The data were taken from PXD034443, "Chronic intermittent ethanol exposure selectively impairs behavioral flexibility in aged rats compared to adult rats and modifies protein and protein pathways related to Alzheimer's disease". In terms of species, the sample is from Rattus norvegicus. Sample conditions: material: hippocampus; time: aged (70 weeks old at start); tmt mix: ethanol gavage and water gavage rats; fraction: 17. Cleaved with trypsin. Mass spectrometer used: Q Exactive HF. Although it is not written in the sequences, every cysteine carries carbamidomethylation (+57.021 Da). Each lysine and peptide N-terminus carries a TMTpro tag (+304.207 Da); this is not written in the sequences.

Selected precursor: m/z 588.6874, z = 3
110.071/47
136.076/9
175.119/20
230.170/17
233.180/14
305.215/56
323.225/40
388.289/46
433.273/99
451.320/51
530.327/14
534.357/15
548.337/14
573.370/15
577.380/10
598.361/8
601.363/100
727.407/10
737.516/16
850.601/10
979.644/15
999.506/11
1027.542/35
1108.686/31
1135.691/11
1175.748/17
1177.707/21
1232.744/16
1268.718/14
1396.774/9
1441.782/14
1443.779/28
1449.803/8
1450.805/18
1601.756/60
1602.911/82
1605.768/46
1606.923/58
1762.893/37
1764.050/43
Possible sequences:
1. KPVEDITPTR | 0.90
Modified residues: only the fixed ones | Calculated mass: 1763.0438 Da | Share of listed intensity explained: 16% | Bonds covered: 3 of 9 | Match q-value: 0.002
Matched peaks: [(175.119, "y1"), (1027.542, "y9"), (737.516, "b1"), (1177.707, "b5"), (1764.050, "parent"), (305.215, "intact tag")]